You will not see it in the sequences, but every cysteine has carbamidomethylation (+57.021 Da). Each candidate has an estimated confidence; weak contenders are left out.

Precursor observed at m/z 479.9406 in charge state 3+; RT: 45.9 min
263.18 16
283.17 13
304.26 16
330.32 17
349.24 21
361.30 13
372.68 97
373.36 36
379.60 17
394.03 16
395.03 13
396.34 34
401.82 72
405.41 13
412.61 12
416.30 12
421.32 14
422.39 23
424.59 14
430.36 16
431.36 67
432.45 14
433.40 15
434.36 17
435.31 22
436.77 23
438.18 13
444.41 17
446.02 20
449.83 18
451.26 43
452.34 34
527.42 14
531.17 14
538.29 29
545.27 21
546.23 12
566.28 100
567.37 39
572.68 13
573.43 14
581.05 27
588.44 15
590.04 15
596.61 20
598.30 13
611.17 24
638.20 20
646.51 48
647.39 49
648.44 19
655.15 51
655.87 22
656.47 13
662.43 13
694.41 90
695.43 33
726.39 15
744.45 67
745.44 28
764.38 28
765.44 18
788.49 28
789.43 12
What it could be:
- FRYVKPGQIMAK 0.99
Mods: none
Formula: C67H108N18O15S
Precursor mass error: +2.6 ppm
Cleavages seen: 6 of 11
Source protein: Pyruvate dehydrogenase E1 component subunit alpha (pdhA, Q601D7)
Position in protein: 4-15
Taxon: Mesomycoplasma hyopneumoniae
Observed mass: 1436.800 Da
Assignments:
566.28 → b4
372.68 → y7^2
694.41 → b5
744.45 → y7
431.36 → b11^3 or y11^3
647.39 → y6
567.37 → b4 iso1
396.34 → b6^2
695.43 → b5 iso1
745.44 → y7 iso1
611.17 → b10^2
436.77 → y8^2
545.27 → b9^2
349.24 → y3
648.44 → y6 iso1
304.26 → b2

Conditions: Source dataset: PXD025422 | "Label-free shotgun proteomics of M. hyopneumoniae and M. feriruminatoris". The study covers Mesomycoplasma hyopneumoniae 232 and Mycoplasma feriruminatoris. Recorded for this sample: strain: 232; material: cells; medium: Hayflick medium without glucose with 0.5% sodium pyruvate; time: 48 h growth. The enzyme used for digestion was trypsin. Precursors were fragmented using CID; instrument: LTQ Orbitrap Velos. Expect fragment mass errors of up to 0.5 m/z.